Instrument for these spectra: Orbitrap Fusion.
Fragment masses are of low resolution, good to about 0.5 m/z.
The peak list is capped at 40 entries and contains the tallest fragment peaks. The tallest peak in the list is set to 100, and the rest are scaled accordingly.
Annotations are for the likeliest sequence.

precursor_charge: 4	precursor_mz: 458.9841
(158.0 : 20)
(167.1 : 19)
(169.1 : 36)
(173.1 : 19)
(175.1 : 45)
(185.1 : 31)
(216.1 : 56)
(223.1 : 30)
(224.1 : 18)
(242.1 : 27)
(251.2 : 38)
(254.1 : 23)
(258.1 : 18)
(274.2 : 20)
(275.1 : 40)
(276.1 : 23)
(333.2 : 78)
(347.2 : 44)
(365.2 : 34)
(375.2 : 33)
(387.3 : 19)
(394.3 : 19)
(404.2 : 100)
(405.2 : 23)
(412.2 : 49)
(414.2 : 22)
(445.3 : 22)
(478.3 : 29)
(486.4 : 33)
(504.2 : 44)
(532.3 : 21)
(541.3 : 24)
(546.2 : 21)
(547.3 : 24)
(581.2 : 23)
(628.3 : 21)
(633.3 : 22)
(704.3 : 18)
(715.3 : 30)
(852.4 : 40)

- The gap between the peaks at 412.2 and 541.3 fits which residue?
  Between the peaks lies a gap of 129.1, matching glutamate (E), for which the residue mass is 129.0.

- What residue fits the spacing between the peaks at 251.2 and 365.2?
  Spacing 114.0 -> asparagine (N), residue mass 114.0.

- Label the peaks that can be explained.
  185.1 (y1); 242.1 (y2); 412.2 (y4); 541.3 (y5); 628.3 (y6); 715.3 (y7); 852.4 (y8); 251.2 (b2); 365.2 (b3); 478.3 (b4); 167.1 (y1-18); 394.3 (y4-18); 347.2 (b3-18); 547.3 (b5-18); 223.1 (a2); 414.2 (b8-17^2 or b8-18^2)

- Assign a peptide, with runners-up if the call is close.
  1. HLNLSAAHHHSSEGLGR(+10.01) - 99%

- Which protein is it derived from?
  F-box/LRR-repeat protein 18 (FBXL18, Q96ME1), residues 387 to 403.

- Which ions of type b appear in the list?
  b2, b3 and b4.

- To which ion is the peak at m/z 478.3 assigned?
  The m/z 478.3 peak is b4, meaning the first 4 residues (HLNL), charge 1+.

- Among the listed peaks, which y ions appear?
  y1, y2, y4, y5, y6, y7 and y8.